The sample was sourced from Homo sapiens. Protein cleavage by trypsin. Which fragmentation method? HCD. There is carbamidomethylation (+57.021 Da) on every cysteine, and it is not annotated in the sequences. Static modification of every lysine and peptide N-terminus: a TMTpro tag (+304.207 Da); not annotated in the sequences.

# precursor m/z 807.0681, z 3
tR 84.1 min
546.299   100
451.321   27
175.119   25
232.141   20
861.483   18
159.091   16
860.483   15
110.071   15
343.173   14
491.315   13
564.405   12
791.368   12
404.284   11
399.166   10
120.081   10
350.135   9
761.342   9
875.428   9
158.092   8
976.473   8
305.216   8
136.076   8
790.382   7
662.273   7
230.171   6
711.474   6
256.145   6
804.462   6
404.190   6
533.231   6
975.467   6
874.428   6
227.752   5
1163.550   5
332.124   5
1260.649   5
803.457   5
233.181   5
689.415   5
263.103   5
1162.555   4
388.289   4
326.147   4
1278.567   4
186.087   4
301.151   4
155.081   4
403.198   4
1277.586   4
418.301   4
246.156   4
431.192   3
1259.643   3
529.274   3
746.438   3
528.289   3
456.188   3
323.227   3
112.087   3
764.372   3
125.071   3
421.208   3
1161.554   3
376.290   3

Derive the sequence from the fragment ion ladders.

The 3+ precursor ion, m/z 807.0681, has neutral mass 2418.182 Da.

y ladder, starting at 19.018 for water plus a proton, read from the C-terminus:
y1 175.119: +156.101 = R
y2 232.141: +57.022 = G
y4 404.190: +172.049 = a gap (could be D + G, in either order)
y5 533.231: +129.041 = E
y6 662.273: +129.042 = E
y7 761.342: +99.069 = V
y8 874.428: +113.086 = L/I
y9 975.467: +101.039 = T
y10 1161.554: +186.087 = W
From the last y ion up to MH+: 1257.64 = a stretch of undetermined residues

The b-ion series, read from the N-terminus, with a start of 1.007 (one proton):
b1 404.284: +403.277 = V with the terminal +304.21
b2 491.315: +87.031 = S
b4 689.415: +198.100 = a gap (could be P + T, in either order)
b5 746.438: +57.023 = G
b6 803.457: +57.019 = G
b7 860.483: +57.026 = G

The complement of y 1161.554 lies 398.16 from b 860.483: a stretch of undetermined residues

Sequence with mass gaps: VS<gap 198.100>GGG<gap 398.16>WTLVEE<gap 172.049>GR. L is written for L/I.

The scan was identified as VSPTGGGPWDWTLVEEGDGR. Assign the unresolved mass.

198.100 = PT (calculated 198.100)
398.16 = PWD (calculated 398.159)
172.049 = GD (calculated 172.048)
The peptide's calculated mass is 2418.178 Da.

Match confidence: 99%
Labelled peaks:
112.087  Imm-R-NH3
158.092  y1-NH3
159.091  Imm-W
175.119  y1
232.141  y2
305.216  cleaved tag
376.290  a1
399.166  int. PWD
404.190  y4
404.284  b1
456.188  int. GPWD
491.315  b2
533.231  y5
662.273  y6
689.415  b4
746.438  b5
761.342  y7
803.457  b6
860.483  b7
874.428  y8
975.467  y9
1161.554  y10